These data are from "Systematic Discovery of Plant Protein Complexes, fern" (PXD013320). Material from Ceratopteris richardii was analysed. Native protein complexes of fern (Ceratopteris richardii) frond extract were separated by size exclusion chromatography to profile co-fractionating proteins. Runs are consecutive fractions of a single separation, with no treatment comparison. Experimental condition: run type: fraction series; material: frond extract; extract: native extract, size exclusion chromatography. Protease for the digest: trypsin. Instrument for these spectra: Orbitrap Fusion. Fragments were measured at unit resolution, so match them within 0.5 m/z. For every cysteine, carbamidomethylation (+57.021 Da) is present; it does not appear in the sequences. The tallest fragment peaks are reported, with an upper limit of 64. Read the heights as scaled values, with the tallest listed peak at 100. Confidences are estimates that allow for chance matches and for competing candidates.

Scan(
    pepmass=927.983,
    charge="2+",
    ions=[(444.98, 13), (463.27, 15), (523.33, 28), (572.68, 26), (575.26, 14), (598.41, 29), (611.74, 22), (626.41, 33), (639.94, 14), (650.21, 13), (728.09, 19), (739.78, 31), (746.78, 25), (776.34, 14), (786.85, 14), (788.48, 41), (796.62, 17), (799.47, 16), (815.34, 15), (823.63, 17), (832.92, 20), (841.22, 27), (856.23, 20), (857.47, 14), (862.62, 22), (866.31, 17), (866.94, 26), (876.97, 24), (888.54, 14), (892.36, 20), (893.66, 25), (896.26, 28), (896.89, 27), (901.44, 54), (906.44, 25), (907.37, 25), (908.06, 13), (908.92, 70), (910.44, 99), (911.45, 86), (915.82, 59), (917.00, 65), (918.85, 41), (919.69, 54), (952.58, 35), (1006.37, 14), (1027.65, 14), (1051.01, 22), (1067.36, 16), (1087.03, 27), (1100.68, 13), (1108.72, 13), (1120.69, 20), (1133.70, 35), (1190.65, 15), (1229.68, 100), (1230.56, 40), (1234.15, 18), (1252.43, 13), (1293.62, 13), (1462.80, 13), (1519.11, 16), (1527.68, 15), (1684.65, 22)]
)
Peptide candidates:
- FLVEHPGGDDVILSATGK, very likely, 90%
PTMs: none
Molecular formula: C83H131N21O27
Calculated mass: 1853.9523 Da
Protein match: Cytochrome b5 heme-binding domain-containing protein (KP509_09G095800, A0A8T2U3L4)
Protein positions: 32-49
Protein's organism: Ceratopteris richardii
Measured neutral mass: 1853.951 Da
Order taken from the database: F1-H5, P6-D9, V11-L13, S14-K18
Marked peaks:
463.27	y5
598.41	a5
626.41	b5
788.48	y8
918.85	parent-H2O++
952.58	b9
1067.36	b10
1229.68	y13
1230.56	y13 isotope